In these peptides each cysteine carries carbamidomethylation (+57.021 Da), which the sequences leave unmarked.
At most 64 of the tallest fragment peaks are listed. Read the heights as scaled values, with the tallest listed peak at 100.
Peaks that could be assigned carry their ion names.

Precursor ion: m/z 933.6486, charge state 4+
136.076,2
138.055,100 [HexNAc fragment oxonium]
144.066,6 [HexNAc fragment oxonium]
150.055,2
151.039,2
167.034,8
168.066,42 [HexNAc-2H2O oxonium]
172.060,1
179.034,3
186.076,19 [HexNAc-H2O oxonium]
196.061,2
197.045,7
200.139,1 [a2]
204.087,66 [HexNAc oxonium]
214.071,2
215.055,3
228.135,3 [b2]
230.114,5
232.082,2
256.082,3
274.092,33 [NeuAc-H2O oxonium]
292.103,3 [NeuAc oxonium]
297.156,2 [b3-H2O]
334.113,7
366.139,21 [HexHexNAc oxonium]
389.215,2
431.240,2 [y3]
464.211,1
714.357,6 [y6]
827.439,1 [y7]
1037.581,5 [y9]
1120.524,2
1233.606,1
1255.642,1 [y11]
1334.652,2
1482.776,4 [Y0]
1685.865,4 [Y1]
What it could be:
1. NLSMPLLPADFHK with an N-glycan of about 2247 Da, composition not settled, taking the precursor as the M+2 isotope peak, probability 90%

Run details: Species: Equus caballus. Conditions of this sample: material: synovial fluid; health: osteoarthritis; extract: ProteoMiner low-abundance protein enrichment, on-bead tryptic digest. Proteins were subjected to digestion with trypsin. Acquired on Q Exactive.